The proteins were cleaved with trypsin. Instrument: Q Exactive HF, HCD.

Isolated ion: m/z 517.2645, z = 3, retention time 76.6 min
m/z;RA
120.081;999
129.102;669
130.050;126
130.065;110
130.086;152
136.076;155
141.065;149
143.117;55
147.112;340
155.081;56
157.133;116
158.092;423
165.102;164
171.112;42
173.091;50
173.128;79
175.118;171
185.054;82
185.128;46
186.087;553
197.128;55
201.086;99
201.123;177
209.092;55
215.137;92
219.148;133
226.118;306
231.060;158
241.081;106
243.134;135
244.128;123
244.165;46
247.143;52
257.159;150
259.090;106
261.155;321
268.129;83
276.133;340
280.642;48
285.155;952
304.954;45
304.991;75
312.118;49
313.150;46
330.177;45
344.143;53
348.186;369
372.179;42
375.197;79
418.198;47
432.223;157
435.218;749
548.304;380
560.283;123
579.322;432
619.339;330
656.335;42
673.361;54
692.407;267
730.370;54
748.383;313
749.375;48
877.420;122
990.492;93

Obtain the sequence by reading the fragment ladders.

Taking the precursor at m/z 517.2645 with its charge of 3+, we get a neutral mass of 1548.772 Da.

The y-ion series, read from the C-terminus, with a start of 19.018 (water plus a proton):
y1 147.112: +128.094 = K
y2 261.155: +114.043 = N
y3 348.186: +87.031 = S
y4 435.218: +87.032 = S
y5 548.304: +113.086 = L/I
y6 619.339: +71.035 = A
y7 748.383: +129.044 = E
y8 877.420: +129.037 = E
MH+ - last y ion: 672.36 = a stretch that the mass alone does not identify

b series | from N-terminus | start H+ (1.007):
b2 186.087: +185.080 = maybe A + N, or G + Q; order not shown
b3 285.155: +99.068 = V
b4 432.223: +147.068 = F
b5 560.283: +128.060 = Q
b6 673.361: +113.078 = L/I

Reading, N- to C-terminus: (185.080 Da)VFQLEEALSSNK (unresolved stretches are given as masses). L stands for leucine or isoleucine, which have the same mass.

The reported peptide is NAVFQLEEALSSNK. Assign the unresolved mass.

185.080 Da is NA, whose residues add up to 185.080.
The whole peptide comes to 1548.778 Da, against 1548.772 measured.

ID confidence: 0.99
Peaks accounted for: 120.081 imm(F), 129.102 y1-H2O, 130.086 y1-NH3, 143.117 int(AV-CO), 147.112 y1, 157.133 int(AL-CO), 158.092 a2, 171.112 int(AV), 173.091 int(EA-CO), 173.128 int(LS-CO), 185.128 int(AL), 186.087 b2, 201.086 int(EA), 201.123 int(LS), 215.137 int(LE-CO), 219.148 int(VF-CO), 241.081 int(EE-H2O), 243.134 int(LE), 244.128 y2-NH3, 247.143 int(VF), 257.159 a3, 259.090 int(EE), 261.155 y2, 268.129 b3-NH3, 276.133 int(FQ), 285.155 b3, 330.177 y3-H2O, 348.186 y3, 432.223 b4, 435.218 y4, 548.304 y5, 560.283 b5, 619.339 y6, 656.335 b6-NH3, 673.361 b6, 730.370 y7-H2O, 748.383 y7, 877.420 y8